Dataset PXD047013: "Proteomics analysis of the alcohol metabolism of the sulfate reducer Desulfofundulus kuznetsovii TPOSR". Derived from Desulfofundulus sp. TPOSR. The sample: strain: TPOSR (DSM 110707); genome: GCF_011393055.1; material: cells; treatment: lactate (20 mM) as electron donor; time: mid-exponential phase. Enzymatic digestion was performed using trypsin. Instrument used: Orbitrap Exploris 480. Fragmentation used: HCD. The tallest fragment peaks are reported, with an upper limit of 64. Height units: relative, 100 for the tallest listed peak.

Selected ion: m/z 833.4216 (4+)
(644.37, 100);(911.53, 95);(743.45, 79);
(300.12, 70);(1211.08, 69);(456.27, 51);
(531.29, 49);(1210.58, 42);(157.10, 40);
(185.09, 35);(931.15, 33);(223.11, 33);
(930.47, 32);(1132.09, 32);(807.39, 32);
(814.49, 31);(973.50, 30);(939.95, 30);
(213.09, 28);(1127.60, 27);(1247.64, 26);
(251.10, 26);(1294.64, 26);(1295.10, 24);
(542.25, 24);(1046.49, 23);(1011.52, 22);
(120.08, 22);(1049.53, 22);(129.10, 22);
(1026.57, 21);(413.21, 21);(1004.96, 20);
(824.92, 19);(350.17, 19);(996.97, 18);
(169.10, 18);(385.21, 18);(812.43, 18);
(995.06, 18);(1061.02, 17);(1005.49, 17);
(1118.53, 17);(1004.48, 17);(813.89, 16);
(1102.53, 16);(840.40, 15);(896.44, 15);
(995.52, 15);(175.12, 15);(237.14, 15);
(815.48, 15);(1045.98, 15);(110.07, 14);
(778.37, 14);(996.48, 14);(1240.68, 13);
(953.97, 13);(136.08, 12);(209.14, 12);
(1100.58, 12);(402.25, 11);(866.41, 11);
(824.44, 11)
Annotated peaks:
y1+ +R	175.12
y3+ +QV	402.25
y4+ +E	531.29
y5+ +I	644.37
y6+ +V	743.45
y7+ +A	814.49
y8+ +P	911.53
y8++	456.27
y9+ +D	1026.57
y10+ +T	1127.60
y11+ +I	1240.68
y25+++	973.50
y27+++ +DL	1049.53
b2+ +SP	185.09
b3+ +D	300.12
b4+ +L	413.21
b18++	1045.98
b19++ +I	1102.53
b21++ +TD	1210.58
b21+++	807.39
b23++ +PA	1294.64
b24+++ +V	896.44
a2+	157.10
a4+	385.21
int PA	169.10
int PD	213.09
imm. H	110.07
imm. F	120.08
b18++ 13C	1046.49
b21++ 13C	1211.08
Candidate: SPDLDFTDENGHAHRLWVITDPAVIEQVR
Assignment confidence: 90%
Elemental formula: C147H224N42O47; Theoretical neutral mass: 3329.6429 Da; Precursor error: +4.3 ppm; Matched intensity: 61%; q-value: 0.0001; Observed mass: 3329.657 Da